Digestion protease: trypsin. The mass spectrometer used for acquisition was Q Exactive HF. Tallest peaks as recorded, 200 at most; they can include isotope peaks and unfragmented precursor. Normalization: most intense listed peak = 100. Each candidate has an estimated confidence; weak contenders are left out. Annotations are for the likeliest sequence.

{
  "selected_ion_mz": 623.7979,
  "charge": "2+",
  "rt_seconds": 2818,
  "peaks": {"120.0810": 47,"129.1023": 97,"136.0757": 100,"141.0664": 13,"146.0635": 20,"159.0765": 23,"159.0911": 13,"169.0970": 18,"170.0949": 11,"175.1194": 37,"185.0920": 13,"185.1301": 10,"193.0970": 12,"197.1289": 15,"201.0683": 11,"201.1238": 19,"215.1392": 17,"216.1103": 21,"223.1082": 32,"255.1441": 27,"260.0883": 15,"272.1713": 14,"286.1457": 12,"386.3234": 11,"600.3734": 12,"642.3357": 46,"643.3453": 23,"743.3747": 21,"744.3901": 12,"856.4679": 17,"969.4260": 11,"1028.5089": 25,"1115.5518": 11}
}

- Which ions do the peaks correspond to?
  175.12 is y1+ +R | 272.17 is y2+ +P | 642.34 is y5+ +PSW | 743.37 is y6+ +T | 856.47 is y7+ +I | 1028.51 is y9+ +GD | 1115.55 is y10+ +S | 255.14 is y2-NH3+ | 201.07 is b2-H2O+ | 260.09 is internal SGD | 159.09 is immonium W

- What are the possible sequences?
  MSGDITPSWPR
Match confidence: high
Also possible: none

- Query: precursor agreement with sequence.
  Calculation gives m/z 623.7979, hence an error of 0.0 ppm.

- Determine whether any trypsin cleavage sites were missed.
  No.

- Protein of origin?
  Alpha-galactosidase (ALT_6138, A0AAN4PMF6, Aspergillus lentulus), residues 244 to 254 (shared; other genes: 2).

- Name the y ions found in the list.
  y1, y2, y5, y6, y7, y9 and y10.